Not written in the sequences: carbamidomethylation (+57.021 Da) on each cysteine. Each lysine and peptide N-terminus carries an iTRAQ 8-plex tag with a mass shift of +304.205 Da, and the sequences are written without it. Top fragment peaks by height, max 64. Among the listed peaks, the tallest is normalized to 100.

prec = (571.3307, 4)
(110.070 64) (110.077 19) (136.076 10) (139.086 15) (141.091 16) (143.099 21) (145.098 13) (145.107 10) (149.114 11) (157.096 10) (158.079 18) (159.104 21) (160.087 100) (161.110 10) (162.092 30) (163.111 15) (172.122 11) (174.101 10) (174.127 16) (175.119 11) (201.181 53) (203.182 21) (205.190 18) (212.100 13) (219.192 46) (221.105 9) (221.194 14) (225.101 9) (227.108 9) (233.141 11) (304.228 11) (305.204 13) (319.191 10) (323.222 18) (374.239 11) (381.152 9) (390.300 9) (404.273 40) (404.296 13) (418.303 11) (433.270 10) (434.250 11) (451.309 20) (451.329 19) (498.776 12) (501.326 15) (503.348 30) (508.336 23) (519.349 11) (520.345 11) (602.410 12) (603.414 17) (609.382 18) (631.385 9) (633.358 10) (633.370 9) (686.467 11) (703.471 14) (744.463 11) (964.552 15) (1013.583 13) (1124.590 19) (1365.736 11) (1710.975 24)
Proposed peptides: {"LTPQHDQIQAQPLGK": "99%"}
Mods: only the fixed ones
Matched intensity: 18%
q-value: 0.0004
Precursor neutral mass: 2281.294 Da
Ion assignments: Imm-H at 110.07, y2 at 508.34, b7 at 1124.59, y3-H2O at 603.41, b2-H2O at 501.33, b6++ at 498.78, b2 at 519.35, b1 at 418.30, b9 at 1365.74, b4 at 744.46, a1 at 390.30

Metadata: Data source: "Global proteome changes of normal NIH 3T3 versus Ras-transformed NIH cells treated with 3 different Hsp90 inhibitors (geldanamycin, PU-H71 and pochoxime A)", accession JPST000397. Organism: Mus musculus. Sample details: material: cultured fibroblast cells; time: 24 h treatment; medium: DMEM with 10% fetal bovine serum; mixed in run: normal NIH-3T3 and Ras-transformed NIH-3T3 cells treated with vehicle (DMSO), geldanamycin, PU-H71 or pochoxime A. The proteins had been digested by trypsin. MS instrument: TripleTOF 5600.